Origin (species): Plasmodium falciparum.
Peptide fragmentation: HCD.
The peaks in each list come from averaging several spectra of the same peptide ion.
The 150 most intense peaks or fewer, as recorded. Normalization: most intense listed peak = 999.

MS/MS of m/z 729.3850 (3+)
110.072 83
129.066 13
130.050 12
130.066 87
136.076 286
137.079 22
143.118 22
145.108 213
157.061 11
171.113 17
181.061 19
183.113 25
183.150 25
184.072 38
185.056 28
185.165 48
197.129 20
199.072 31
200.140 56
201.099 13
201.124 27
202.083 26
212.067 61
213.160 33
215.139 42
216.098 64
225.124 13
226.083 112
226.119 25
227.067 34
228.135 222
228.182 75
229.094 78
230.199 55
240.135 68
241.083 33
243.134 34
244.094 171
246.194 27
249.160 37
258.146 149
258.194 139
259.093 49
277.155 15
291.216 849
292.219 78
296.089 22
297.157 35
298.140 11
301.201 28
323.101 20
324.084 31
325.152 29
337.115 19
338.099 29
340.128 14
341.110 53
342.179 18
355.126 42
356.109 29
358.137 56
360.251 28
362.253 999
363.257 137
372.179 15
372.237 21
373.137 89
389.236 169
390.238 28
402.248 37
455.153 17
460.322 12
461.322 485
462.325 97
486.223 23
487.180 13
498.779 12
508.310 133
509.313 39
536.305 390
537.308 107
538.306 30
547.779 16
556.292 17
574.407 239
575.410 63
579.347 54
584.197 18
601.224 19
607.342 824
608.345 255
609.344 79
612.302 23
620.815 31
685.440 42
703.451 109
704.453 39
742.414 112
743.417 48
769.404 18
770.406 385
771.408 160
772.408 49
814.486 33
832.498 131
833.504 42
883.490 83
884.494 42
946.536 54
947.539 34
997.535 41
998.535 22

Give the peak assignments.
y_1 +K[+144.1021]	291.216
y_2 +A	362.253
y_3 +V	461.322
y_4 +L	574.407
y_5 +E	703.451
y_6 +E	832.498
y_7 +N	946.536
b_1 +[+144.1021]-L	258.194
b_2 +M	389.236
b_3 +F	536.305
b_4 +A	607.342
b_5 +Y	770.406
b_6 +I	883.490
b_7 +N	997.535
y_5-H2O	685.440
y_6-H2O	814.486
a_1	230.199
a_3	508.310
a_4	579.347
a_5	742.414
VA-CO internal	143.118
VA internal	171.113
LV-CO internal	185.165
IN-CO internal	200.140
NN-CO internal	201.099
LV internal	213.160
EL-CO internal	215.139
NE-CO internal	216.098
EL-H2O internal	225.124
NE-H2O internal	226.083
IN internal	228.135
NN internal	229.094
EE-H2O internal	241.083
EL internal	243.134
NE internal	244.094
YI-CO internal	249.160
EE internal	259.093
YI internal	277.155
NNE-H2O internal	340.128
INN internal	342.179
ENE-H2O internal	355.126
NNE internal	358.137
EEL internal	372.179
ENE internal	373.137
NEEL internal	486.223
NENE internal	487.180
imm(Y)	136.076
whole tag	145.108
imm(Y) M+1	137.079
y_1 M+1	292.219
y_2 M+1	363.257
b_2 M+1	390.238
y_3 M+1	462.325
a_3 M+1	509.313
b_3 M+1	537.308
b_3 M+2	538.306
y_4 M+1	575.410
b_4 M+1	608.345
b_4 M+2	609.344
y_5 M+1	704.453
a_5 M+1	743.417
b_5 M+1	771.408
b_5 M+2	772.408
y_6 M+1	833.504
b_6 M+1	884.494
y_7 M+1	947.539
b_7 M+1	998.535

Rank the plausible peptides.
  [+144.1021]-LMFAYINNENEELVAK[+144.1021] | very high, 99%